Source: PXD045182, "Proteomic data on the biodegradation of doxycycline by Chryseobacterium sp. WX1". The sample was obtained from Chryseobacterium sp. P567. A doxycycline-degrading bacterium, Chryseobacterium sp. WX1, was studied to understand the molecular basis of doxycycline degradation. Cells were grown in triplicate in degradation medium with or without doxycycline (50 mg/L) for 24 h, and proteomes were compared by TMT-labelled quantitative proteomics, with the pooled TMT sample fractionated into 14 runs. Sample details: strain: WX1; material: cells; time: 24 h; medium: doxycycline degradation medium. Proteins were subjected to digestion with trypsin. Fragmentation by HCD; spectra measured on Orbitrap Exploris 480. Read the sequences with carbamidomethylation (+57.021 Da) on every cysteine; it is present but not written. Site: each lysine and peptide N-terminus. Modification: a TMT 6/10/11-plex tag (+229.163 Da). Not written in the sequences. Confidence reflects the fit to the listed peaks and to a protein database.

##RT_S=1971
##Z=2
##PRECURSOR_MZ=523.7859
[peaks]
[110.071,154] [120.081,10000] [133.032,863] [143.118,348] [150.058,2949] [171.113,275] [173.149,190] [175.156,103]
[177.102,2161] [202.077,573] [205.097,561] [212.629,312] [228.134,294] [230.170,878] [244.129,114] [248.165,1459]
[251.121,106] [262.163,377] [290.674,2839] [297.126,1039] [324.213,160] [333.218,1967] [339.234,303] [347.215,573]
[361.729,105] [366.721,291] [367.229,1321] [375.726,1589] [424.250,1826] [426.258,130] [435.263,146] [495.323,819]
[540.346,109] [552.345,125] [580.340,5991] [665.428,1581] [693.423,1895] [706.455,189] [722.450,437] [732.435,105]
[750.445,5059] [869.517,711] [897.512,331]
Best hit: HGVGLGFM (prob. 99%)
Modified residues: only the fixed ones | Chemical formula: C45[13C]4H76N11[15N]O11S | Calculated mass: 1045.5582 Da | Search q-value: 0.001 | Precursor neutral mass: 1045.557 Da | Stretches of unproven order: V3-G4
Annotation: 110.071 is imm(H), 120.081 is imm(F), 143.118 is internal GL-CO, 150.058 is y1+, 171.113 is internal GL, 177.102 is internal GF-CO, 205.097 is internal GF, 228.134 is internal GLG, 230.170 is tag ion, 290.674 is b4++, 297.126 is y2+, 339.234 is a1+, 347.215 is b5++, 366.721 is b6-H2O++, 367.229 is b1+, 375.726 is b6++, 424.250 is b2+, 495.323 is a3+, 552.345 is a4+, 580.340 is b4+, 665.428 is a5+, 693.423 is b5+, 722.450 is a6+, 732.435 is b6-H2O+, 750.445 is b6+, 869.517 is a7+, 897.512 is b7+